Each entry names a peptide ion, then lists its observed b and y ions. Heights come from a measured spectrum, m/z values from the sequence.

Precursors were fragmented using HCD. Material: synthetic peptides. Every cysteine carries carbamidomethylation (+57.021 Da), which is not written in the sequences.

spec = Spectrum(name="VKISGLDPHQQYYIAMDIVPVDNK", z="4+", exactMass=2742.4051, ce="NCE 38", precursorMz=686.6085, peaks=[
    (147.11,31,"y_1+"),
    (228.17,14,"b_2+"),
    (261.16,50,"y_2+"),
    (286.66,16,"y_5++"),
    (336.19,68,"y_6++"),
    (341.25,9,"b_3+"),
    (376.18,25,"y_3+"),
    (475.25,11,"y_4+"),
    (548.29,10,"b_14+++"),
    (572.30,100,"y_5+"),
    (602.33,12,"b_11++"),
    (671.37,22,"y_6+"),
    (683.86,19,"b_12++"),
    (713.42,22,"b_7+"),
    (765.39,29,"b_13++"),
    (784.46,4,"y_7+"),
    (821.93,8,"b_14++"),
    (857.45,9,"b_15++"),
    (899.48,5,"y_8+")
])

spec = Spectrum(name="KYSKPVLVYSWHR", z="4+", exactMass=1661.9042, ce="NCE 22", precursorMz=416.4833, peaks=[
    (156.59,16,"y_2++"),
    (175.12,20,"y_1+"),
    (235.14,6,"b_6+++"),
    (249.63,14,"y_3++"),
    (254.15,4,"b_4++"),
    (283.15,1,"y_6+++"),
    (292.17,7,"b_2+"),
    (293.15,15,"y_4++"),
    (302.68,9,"b_5++"),
    (312.18,71,"y_2+"),
    (320.84,2,"y_7+++"),
    (352.21,15,"b_6++"),
    (374.68,38,"y_5++"),
    (379.20,11,"b_3+"),
    (386.21,91,"y_9+++"),
    (389.23,1,"b_10+++"),
    (424.21,42,"y_6++"),
    (428.91,4,"y_10+++"),
    (451.25,3,"b_11+++"),
    (457.92,17,"y_11+++"),
    (458.29,19,"b_8++"),
    (480.76,63,"y_7++"),
    (496.94,1,"b_12+++"),
    (498.26,36,"y_3+"),
    (507.29,28,"b_4+"),
    (512.28,100,"y_12+++"),
    (530.29,17,"y_8++"),
    (539.82,10,"b_9++"),
    (578.82,29,"y_9++"),
    (583.33,8,"b_10++"),
    (585.29,41,"y_4+"),
    (604.35,1,"b_5+"),
    (642.86,3,"y_10++"),
    (676.37,1,"b_11++"),
    (686.38,5,"y_11++"),
    (703.41,2,"b_6+"),
    (748.35,36,"y_5+"),
    (847.42,9,"y_6+"),
    (915.57,1,"b_8+"),
    (960.51,4,"y_7+"),
    (1059.57,1,"y_8+")
])

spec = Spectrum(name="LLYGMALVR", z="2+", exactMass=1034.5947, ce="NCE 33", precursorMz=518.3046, peaks=[
    (175.12,8,"y_1+"),
    (227.18,24,"b_2+"),
    (274.19,2,"y_2+"),
    (295.18,1,"y_5++"),
    (387.27,4,"y_3+"),
    (390.24,1,"b_3+"),
    (405.22,2,"y_7++"),
    (447.26,1,"b_4+"),
    (458.31,12,"y_4+"),
    (461.76,1,"y_8++"),
    (589.35,11,"y_5+"),
    (646.37,45,"y_6+"),
    (809.43,100,"y_7+"),
    (922.52,9,"y_8+")
])

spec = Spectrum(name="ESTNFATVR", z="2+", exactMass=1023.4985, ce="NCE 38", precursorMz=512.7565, peaks=[
    (175.12,39,"y_1+"),
    (217.08,5,"b_2+"),
    (274.19,17,"y_2+"),
    (297.17,1,"y_5++"),
    (375.24,68,"y_3+"),
    (432.17,1,"b_4+"),
    (446.27,100,"y_4+"),
    (593.34,77,"y_5+"),
    (707.38,50,"y_6+"),
    (808.43,29,"y_7+"),
    (895.46,10,"y_8+")
])

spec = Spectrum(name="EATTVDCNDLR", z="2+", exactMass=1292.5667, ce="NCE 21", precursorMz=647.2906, peaks=[
    (175.12,6,"y_1+"),
    (201.09,8,"b_2+"),
    (288.20,10,"y_2+"),
    (302.13,9,"b_3+"),
    (403.18,3,"b_4+"),
    (446.20,5,"y_7++"),
    (496.73,7,"y_8++"),
    (502.25,8,"b_5+"),
    (517.27,4,"y_4+"),
    (547.25,27,"y_9++"),
    (677.30,14,"y_5+"),
    (792.33,100,"y_6+"),
    (891.40,30,"y_7+"),
    (992.45,21,"y_8+"),
    (1006.38,3,"b_9+"),
    (1093.49,9,"y_9+")
])

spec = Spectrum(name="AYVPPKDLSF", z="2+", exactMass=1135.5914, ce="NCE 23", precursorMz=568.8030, peaks=[
    (166.09,8,"y_1+"),
    (235.11,52,"b_2+"),
    (253.12,5,"y_2+"),
    (334.18,26,"b_3+"),
    (353.69,1,"y_6++"),
    (402.22,42,"y_7++"),
    (431.23,1,"b_4+"),
    (442.75,1,"b_8++"),
    (451.75,16,"y_8++"),
    (486.26,1,"b_9++"),
    (609.32,1,"y_5+"),
    (706.38,7,"y_6+"),
    (771.40,1,"b_7+"),
    (803.43,100,"y_7+"),
    (884.49,5,"b_8+"),
    (902.50,9,"y_8+"),
    (971.52,7,"b_9+")
])